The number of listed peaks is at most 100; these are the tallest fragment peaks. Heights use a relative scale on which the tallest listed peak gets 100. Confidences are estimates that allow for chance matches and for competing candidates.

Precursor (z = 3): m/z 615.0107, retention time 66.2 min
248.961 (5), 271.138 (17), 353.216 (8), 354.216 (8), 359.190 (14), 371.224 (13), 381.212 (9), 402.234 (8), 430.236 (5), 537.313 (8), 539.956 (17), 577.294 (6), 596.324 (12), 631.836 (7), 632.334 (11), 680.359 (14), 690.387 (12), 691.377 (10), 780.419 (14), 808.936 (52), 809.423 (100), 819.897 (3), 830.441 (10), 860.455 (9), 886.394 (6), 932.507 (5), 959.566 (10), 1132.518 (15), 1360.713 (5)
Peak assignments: 359.190 y3, 430.236 y4, 577.294 y5, 690.387 y6, 402.234 y7^2, 932.507 y8, 631.836 y11^2, 680.359 y12^2, 780.419 y14^2, 808.936 y15^2, 371.224 b4, 353.216 b4-H2O
Leading candidate: IIGSIPSDKEIIFAPDK
Estimated probability: 99%
PTMs: none
Elemental formula: C85H139N19O26
Calculated mass: 1842.0139 Da
Precursor error: -1.9 ppm
Share of listed intensity explained: 38%
Bond coverage: 11 of 16
Protein: Quinolinate synthase (nadA, A5FCK1)
Location: 135-151
Order taken from the database: S7-K9, P15-K17

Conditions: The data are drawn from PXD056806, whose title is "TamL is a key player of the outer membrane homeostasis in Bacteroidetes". Source species: Flavobacterium johnsoniae. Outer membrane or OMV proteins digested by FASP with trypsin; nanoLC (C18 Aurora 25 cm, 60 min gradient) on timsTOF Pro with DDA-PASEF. Experimental condition: medium: CYE medium. Proteolysis: trypsin. Spectrometer: timsTOF Pro.